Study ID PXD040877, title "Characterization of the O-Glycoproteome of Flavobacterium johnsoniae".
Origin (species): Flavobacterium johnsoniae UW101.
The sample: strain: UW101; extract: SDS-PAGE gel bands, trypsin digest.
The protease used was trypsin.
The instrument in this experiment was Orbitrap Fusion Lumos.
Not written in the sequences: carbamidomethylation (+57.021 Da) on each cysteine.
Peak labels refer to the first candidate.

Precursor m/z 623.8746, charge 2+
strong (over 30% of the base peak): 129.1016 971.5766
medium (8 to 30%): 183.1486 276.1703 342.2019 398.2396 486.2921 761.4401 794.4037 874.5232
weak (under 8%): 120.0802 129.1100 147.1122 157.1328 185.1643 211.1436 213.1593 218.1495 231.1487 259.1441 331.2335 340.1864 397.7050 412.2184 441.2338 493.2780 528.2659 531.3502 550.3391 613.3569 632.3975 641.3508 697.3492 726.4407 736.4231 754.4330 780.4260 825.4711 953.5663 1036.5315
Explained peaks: y1 +K at 147.1122, y2 +A at 218.1495, y3 +L at 331.2335, y5 +SL at 531.3502, y6 +T at 632.3975, y7 +E at 761.4401, y8 +L at 874.5232, y9 +P at 971.5766, y9++ at 486.2921, y10++ +K at 550.3391, b2 +FK at 276.1703, y1-H2O at 129.1016, y9-H2O at 953.5663, b2-NH3 at 259.1441, int(PL-CO) at 183.1486, int(PL) at 211.1436, int(PLE) at 340.1864, int(PLET) at 441.2338, int(PLETS) at 528.2659, int(PLETSL) at 641.3508, immonium F at 120.0802
Match: FKPLETSLLAK, confident
Mass error: +1.1 ppm | Explained intensity: 77% | Bond coverage: 9 of 10 | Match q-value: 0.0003 | Source protein: NAD(P)-binding domain-containing protein (Fjoh_3938, A5FCX2) | Neutral mass: 1245.735 Da | Residues whose order the peaks leave open: S7-L8